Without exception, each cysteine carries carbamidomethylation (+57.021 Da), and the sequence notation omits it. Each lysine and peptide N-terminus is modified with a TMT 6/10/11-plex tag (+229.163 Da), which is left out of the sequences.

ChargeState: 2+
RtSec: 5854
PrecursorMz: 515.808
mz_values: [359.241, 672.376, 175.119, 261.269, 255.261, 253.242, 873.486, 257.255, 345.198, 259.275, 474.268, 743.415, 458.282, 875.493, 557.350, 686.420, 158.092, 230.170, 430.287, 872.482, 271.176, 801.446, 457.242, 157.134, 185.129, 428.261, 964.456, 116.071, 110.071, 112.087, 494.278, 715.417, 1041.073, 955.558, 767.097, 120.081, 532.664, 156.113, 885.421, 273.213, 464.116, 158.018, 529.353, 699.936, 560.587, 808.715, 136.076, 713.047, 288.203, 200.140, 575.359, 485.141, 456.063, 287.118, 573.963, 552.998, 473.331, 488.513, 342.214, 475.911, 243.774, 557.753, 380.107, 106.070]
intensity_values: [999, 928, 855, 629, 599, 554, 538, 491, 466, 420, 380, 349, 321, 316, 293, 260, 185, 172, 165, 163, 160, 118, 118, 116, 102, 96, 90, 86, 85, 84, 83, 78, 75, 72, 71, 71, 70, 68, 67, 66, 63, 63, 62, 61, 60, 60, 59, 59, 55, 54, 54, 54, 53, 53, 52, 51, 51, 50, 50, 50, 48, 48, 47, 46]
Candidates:
1. DIVDALR (weak)
2. DLVDAIR (weak)
Explained peaks (best match):
m/z 359.241: y3
m/z 672.376: b4
m/z 175.119: y1
m/z 345.198: b1
m/z 474.268: y4
m/z 743.415: b5
m/z 458.282: b2
m/z 557.350: b3
m/z 686.420: y6
m/z 158.092: y1-NH3
m/z 230.170: whole tag
m/z 430.287: a2
m/z 271.176: y2-NH3
m/z 457.242: y4-NH3
m/z 157.134: internal AL-CO
m/z 185.129: internal AL
m/z 112.087: R-NH3 immonium
m/z 715.417: a5
m/z 529.353: a3
m/z 288.203: y2
m/z 342.214: y3-NH3

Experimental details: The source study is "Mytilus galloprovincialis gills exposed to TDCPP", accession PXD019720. The material is from Mytilus galloprovincialis. Gill proteins extracted in urea/thiourea/CHAPS, pooled (4 gills), acetone-precipitated, reduced, alkylated, trypsin-digested, TMT6plex-labelled, high-pH reversed-phase fractionated (8 fractions); nanoLC-MS/MS on an LTQ Orbitrap Elite. The proteins were cleaved with trypsin. The experiment used LTQ Orbitrap Elite as its mass spectrometer.